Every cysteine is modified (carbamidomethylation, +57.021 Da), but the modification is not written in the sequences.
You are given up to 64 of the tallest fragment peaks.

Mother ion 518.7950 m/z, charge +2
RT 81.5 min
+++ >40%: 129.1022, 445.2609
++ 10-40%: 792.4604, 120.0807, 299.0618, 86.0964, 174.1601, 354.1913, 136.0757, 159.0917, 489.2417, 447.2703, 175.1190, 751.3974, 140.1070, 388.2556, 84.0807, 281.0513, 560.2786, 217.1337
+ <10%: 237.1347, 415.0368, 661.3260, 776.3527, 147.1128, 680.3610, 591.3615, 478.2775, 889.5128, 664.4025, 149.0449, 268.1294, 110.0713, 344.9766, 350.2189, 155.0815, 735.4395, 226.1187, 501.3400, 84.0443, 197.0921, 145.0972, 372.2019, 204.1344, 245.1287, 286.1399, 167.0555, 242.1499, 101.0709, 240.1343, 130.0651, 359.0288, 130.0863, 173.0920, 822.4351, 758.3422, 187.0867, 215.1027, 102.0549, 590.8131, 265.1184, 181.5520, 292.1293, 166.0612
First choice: FPGAYLK(prop)GK (prob. 0.90)
Mods: propionylation on K7 | Formula: C51H77N11O12 | Error: +0.1 ppm | Bond coverage: 8 of 8 | Neutral mass: 1035.575 Da
Matched peaks:
imm(K-NH3) 84.0807
imm(L/I) 86.0964
imm(F) 120.0807
y1-H2O 129.1022
y1-NH3 130.0863
imm(Y) 136.0757
y1 147.1128
y2 204.1344
a2 217.1337
internal PGA 226.1187
b2 245.1287
internal GAY 292.1293
y3 388.2556
y8²⁺ 445.2609
y4 501.3400
y5 664.4025
y6 735.4395
y7 792.4604
y8 889.5128

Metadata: The study's record names Escherichia coli and Homo sapiens. Sample details: strain: A549; material: cells; treatment: no fixation; dose: 1 mM labeling reagent; time: 30 min labeling; medium: Ham's F-12K with 10% FBS. Protein digestion was performed with trypsin. Which instrument and fragmentation? Orbitrap Eclipse and HCD.